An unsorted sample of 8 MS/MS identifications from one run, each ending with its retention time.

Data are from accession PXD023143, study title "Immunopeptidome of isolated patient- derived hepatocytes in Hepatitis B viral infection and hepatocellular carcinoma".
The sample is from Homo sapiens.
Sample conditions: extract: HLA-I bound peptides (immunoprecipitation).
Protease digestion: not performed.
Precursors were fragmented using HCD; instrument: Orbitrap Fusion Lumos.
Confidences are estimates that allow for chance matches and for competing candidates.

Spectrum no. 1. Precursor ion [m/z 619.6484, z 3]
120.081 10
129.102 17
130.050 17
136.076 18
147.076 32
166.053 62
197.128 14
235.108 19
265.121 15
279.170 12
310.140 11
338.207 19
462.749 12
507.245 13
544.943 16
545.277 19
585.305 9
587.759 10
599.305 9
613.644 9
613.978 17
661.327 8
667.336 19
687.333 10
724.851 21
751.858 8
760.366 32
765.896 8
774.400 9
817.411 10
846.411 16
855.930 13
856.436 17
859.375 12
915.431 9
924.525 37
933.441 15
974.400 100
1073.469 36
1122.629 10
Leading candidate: [Gln->pyro-Glu]-QLLADHANSPNKKFYQ (high, 99%)
Marked peaks:
ion	m/z
y1	147.076
y13++	760.366
y12++	724.851
b3	338.207
y11++	667.336
y14+++ 13C	545.277
Y immonium	136.076
prec-H2O+++ 13C	613.978
b15++ 13C	856.436
y1-NH3	130.050
y14+++	544.943
b8	846.411
b9	933.441
a2	197.128
b15++	855.930
b5-NH3	507.245
y7++	462.749
y2	310.140
F immonium	120.081
prec-H2O+++	613.644
b9-H2O	915.431
y4	585.305
b14++	774.400
b6	661.327
y13-NH3++	751.858
Retention time: 55.7 min

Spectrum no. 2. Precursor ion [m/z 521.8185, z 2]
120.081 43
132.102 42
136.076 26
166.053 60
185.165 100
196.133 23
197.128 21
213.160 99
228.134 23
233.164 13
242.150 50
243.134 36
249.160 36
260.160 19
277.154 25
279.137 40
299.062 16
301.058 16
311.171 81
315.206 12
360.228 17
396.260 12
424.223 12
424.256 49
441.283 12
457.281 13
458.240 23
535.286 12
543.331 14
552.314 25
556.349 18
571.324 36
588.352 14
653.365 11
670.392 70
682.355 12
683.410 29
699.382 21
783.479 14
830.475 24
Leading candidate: VLFPVNLQL (high, 99%)
Marked peaks:
ion	m/z
a2	185.165
b2	213.160
PVN internal	311.171
b6	670.392
y2-H2O	242.150
PVNL internal	424.256
F immonium	120.081
y1	132.102
y2-NH3	243.134
y6	683.410
PVNLQ internal	552.314
y7	830.475
FPVN internal	458.240
NL internal	228.134
PV internal	197.128
y2	260.160
b5	556.349
b3	360.228
b7	783.479
b4	457.281
b6-NH3	653.365
Retention time: 105.1 min

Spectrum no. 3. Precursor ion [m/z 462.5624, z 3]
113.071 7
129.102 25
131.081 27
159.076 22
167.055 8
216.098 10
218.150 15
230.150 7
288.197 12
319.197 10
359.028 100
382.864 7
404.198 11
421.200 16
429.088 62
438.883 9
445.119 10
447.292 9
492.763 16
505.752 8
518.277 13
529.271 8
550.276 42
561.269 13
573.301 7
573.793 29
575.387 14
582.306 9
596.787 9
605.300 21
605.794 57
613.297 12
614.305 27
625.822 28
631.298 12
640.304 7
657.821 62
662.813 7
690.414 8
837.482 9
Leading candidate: ASQDM[Oxidation]FDKKTKA (high, 99%)
Marked peaks:
ion	m/z
y11++	657.821
y10-NH3++	605.794
y9++	550.276
y11-CH4SO++	625.822
y10++	614.305
a2	131.081
b2	159.076
y10-H2O++	605.300
y8++	492.763
y2	218.150
y5	575.387
y9-CH4SO++	518.277
y5++	288.197
SQ internal	216.098
y3	319.197
y11+++	438.883
y7	837.482
y4	447.292
y10-CH4SO++	582.306
y6	690.414
b11-NH3++	640.304
KT internal	230.150
Retention time: 22.7 min

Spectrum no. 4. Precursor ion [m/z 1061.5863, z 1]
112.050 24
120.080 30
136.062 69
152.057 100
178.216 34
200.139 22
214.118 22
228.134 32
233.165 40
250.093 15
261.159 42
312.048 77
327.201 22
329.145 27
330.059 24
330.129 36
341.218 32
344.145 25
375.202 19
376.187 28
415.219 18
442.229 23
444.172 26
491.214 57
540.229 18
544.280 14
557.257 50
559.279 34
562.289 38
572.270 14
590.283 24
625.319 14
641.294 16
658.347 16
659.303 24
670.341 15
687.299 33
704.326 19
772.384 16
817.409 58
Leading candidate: FLDDVNLIL (high, 99%)
Marked peaks:
ion	m/z
b7	817.409
b4	491.214
b2	261.159
a2	233.165
a5	562.289
DDV internal	330.129
b6-NH3	687.299
NLI internal	341.218
F immonium	120.080
b3	376.187
DVN internal	329.145
DDVN internal	444.172
LDD internal	344.145
b5	590.283
DVNL internal	442.229
VNL internal	327.201
b6	704.326
b5-H2O	572.270
Retention time: 103.8 min

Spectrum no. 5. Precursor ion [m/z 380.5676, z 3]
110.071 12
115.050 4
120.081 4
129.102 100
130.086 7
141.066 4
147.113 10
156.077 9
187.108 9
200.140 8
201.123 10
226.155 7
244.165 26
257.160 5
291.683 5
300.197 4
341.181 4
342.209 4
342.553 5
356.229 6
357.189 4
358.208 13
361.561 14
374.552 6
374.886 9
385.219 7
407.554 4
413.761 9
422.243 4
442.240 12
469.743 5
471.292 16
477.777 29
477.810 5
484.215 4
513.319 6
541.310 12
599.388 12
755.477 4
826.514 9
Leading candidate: GGAKAGVKINPK (high, 99%)
Marked peaks:
ion	m/z
y1-H2O	129.102
y2	244.165
y4	471.292
y11+++	361.561
y3	358.208
b7	541.310
y5	599.388
b6	442.240
y1	147.113
y8	826.514
y8++	413.761
AK internal	200.140
b5	385.219
y2-H2O	226.155
y1-NH3	130.086
KIN internal	356.229
y10+++	342.553
y5-NH3++	291.683
y9++	477.810
GAK internal	257.160
y5++	300.197
b2	115.050
y3-NH3	341.181
y7	755.477
Retention time: 23.6 min

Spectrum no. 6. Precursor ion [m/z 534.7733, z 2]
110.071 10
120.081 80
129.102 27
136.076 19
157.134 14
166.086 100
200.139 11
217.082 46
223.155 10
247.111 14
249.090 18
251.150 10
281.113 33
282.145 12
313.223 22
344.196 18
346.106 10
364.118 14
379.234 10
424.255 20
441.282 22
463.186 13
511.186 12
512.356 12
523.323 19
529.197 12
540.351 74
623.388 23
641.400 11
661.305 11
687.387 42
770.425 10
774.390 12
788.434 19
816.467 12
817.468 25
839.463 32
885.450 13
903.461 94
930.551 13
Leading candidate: KALQVM[Oxidation]TDF (high, 99%)
Marked peaks:
ion	m/z
y1	166.086
b8	903.461
F immonium	120.081
b5	540.351
TD internal	217.082
b6	687.387
y2	281.113
b8-CH4SO	839.463
b6-CH4SO	623.388
b3	313.223
b4	441.282
b4-NH3	424.255
b7	788.434
b5-NH3	523.323
M[Oxidation]T internal	249.090
b6++	344.196
M[Oxidation]TD internal	364.118
VM[Oxidation] internal	247.111
b8-H2O	885.450
VM[Oxidation]TD internal	463.186
y4-H2O	511.186
y4	529.197
a5	512.356
b2	200.139
b7-H2O	770.425
M[Oxidation]TD-H2O internal	346.106
Retention time: 57.2 min

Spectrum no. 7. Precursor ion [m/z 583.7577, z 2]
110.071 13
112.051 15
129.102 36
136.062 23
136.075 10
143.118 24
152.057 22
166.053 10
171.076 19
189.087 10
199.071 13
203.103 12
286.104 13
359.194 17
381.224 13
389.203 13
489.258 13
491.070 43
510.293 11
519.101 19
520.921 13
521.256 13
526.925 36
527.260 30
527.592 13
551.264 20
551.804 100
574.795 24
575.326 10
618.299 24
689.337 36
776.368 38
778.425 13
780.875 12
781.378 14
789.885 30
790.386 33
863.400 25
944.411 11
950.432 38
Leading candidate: ESSSSAERQW (high, 99%)
Marked peaks:
ion	m/z
y6	776.368
y8	950.432
y5	689.337
y7	863.400
y4	618.299
b2-H2O	199.071
y3	489.258
b3-H2O	286.104
b9-H2O	944.411
a2	189.087
Retention time: 38.1 min

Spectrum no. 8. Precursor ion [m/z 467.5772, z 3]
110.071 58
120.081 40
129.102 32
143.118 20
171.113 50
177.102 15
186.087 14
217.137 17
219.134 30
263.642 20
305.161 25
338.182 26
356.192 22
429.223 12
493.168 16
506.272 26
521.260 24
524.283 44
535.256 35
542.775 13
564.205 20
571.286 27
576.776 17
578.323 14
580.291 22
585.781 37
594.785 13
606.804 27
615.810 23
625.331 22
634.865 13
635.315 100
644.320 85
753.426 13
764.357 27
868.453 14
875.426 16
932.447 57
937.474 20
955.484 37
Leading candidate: LGAGFSDKTPAHTV (high, 99%)
Marked peaks:
ion	m/z
y13-H2O++	635.315
y13++	644.320
H immonium	110.071
b2	171.113
y5	524.283
F immonium	120.081
y9	955.484
y2	219.134
y12-H2O++	606.804
y11-H2O++	571.286
y3-H2O	338.182
y5-H2O	506.272
y12++	615.810
y11++	580.291
y3	356.192
y6	625.331
a2	143.118
y9-H2O	937.474
GAG internal	186.087
y8	868.453
y7	753.426
y10-H2O++	542.775
Retention time: 46.3 min